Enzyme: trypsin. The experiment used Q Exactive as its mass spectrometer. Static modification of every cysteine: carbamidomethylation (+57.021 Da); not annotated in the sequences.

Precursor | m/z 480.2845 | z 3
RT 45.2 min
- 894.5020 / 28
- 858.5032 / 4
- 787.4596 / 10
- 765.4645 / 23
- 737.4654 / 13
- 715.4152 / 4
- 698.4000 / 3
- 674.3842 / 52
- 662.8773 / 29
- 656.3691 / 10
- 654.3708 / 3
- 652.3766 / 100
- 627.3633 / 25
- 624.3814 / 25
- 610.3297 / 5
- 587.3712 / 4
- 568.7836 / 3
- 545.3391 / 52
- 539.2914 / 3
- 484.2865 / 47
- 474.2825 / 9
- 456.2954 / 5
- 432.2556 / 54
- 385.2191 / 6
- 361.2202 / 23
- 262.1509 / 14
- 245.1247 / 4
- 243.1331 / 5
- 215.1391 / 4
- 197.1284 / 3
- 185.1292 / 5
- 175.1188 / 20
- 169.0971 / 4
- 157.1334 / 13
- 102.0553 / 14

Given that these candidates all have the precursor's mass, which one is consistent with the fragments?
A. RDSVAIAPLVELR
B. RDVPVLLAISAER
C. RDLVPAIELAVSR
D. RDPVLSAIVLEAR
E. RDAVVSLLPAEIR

C. The b and y ion matches total 1 for A, 1 for B, 13 for C, 2 for D and 1 for E.

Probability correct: 0.99
Assigned peaks: 652.38 b6, 432.26 y4, 545.34 y5, 674.38 y6, 484.29 b4, 894.50 b8, 624.38 a6, 765.46 b7, 361.22 y3, 175.12 y1, 102.06 immonium E, 262.15 y2, 157.13 internal AI-CO, 737.47 a7, 656.37 y6-H2O, 787.46 y7, 474.28 p-H2O^3, 385.22 b3, 185.13 internal AI, 243.13 internal IE, 456.30 a4, 169.10 internal PA, 215.14 internal IE-CO, 858.50 y8, 245.12 y2-NH3, 197.13 internal VP